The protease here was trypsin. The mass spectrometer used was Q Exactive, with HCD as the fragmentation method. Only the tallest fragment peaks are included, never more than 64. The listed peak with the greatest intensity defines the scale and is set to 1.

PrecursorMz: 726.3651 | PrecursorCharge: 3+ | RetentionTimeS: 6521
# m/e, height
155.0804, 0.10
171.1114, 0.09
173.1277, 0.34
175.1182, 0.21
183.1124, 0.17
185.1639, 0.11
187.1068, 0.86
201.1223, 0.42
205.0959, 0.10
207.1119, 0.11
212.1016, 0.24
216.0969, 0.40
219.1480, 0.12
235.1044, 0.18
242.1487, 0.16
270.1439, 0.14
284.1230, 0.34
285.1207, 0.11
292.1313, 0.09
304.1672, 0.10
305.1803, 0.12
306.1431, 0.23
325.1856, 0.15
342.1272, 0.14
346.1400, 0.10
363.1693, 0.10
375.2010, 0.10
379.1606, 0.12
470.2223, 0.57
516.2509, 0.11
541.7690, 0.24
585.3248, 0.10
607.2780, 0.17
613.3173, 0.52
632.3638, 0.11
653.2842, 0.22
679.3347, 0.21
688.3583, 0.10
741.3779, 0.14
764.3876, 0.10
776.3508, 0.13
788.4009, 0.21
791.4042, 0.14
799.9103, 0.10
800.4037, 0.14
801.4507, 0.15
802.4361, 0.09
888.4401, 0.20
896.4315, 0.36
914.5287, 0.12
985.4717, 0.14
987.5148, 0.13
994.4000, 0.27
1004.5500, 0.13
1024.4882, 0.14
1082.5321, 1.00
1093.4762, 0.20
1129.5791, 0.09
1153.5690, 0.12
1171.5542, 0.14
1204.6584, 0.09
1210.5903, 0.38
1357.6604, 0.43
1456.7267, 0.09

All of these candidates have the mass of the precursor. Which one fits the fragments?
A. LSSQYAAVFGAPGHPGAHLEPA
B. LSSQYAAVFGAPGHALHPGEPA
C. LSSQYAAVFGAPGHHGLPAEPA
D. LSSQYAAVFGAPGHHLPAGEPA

B (LSSQYAAVFGAPGHALHPGEPA).

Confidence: 99%
Matched peaks:
155.0804 int(PG)
171.1114 int(AV)
173.1277 a2
183.1124 b2-H2O
187.1068 y2
201.1223 b2
205.0959 int(FG)
207.1119 int(YA-CO)
216.0969 int(SQ)
235.1044 int(YA)
242.1487 int(AAV)
270.1439 b3-H2O
284.1230 int(PGE)
306.1431 int(YAA)
375.2010 int(AVFG)
379.1606 int(SQY)
470.2223 y5
541.7690 y11^2+
607.2780 y6
613.3173 int(PGHALH)
679.3347 y14^2+
764.3876 y16^2+
791.4042 y8
799.9103 y17^2+
985.4717 y10
1082.5321 y11
1153.5690 y12
1210.5903 y13
1357.6604 y14
1456.7267 y15